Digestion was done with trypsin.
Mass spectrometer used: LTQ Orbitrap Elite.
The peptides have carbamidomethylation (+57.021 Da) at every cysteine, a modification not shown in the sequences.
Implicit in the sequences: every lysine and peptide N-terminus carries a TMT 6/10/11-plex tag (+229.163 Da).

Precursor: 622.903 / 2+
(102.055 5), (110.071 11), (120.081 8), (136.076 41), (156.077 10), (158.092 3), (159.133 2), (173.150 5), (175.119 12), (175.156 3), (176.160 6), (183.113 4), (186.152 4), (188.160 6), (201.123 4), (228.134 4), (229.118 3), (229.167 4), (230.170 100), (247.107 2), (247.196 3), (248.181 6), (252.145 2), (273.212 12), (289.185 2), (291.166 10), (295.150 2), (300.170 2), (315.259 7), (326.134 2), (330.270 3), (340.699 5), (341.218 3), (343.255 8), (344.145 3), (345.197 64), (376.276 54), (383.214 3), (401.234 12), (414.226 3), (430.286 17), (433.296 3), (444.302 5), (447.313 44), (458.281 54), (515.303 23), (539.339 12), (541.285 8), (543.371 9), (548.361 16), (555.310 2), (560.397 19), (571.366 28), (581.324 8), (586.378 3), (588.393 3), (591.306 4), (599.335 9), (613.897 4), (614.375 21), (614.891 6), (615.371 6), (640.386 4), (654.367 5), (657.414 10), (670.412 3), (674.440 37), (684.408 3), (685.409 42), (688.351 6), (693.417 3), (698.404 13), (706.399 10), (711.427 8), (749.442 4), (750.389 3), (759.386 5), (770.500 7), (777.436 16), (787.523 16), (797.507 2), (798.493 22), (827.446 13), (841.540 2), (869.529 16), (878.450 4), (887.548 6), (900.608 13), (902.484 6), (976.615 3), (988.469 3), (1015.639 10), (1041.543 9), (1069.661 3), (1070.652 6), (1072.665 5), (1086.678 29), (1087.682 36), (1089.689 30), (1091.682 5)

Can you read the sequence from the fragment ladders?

The precursor ion (m/z 622.903, charge 2+) has a neutral mass of 1243.791 Da.

y ladder (C-terminus first), start = water + proton (19.018):
y1 376.276: +357.258 = K(+229.16)
y2 447.313: +71.037 = A
y3 560.397: +113.084 = L/I
y4 674.440: +114.043 = N
y5 787.523: +113.083 = L/I
y6 900.608: +113.085 = L/I
Remainder from the last y ion to MH+: 344.19 = D with the terminal +229.16

b series, N-terminal end first, starting from the mass of a proton (1.007):
b1 345.197: +344.190 = D with the terminal +229.16
b2 458.281: +113.084 = L/I
b3 571.366: +113.085 = L/I
b4 685.409: +114.043 = N
b5 798.493: +113.084 = L/I
b6 869.529: +71.036 = A
Step from the last b ion to MH+ less water: 357.26 = K(+229.16)

DLINLAK, calculated mass 1243.791 Da, is the peptide that was matched. Note that the steps do not separate L from I.

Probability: 0.99
Peak identities:
376.276: y1
447.313: y2
560.397: y3
674.440: y4
787.523: y5
900.608: y6
345.197: b1
458.281: b2
571.366: b3
685.409: b4
798.493: b5
869.529: b6
657.414: y4-NH3
770.500: y5-NH3
430.286: a2
543.371: a3
841.540: a6
613.897: parent-H2O 2+
341.218: int. LIN
230.170: cleaved tag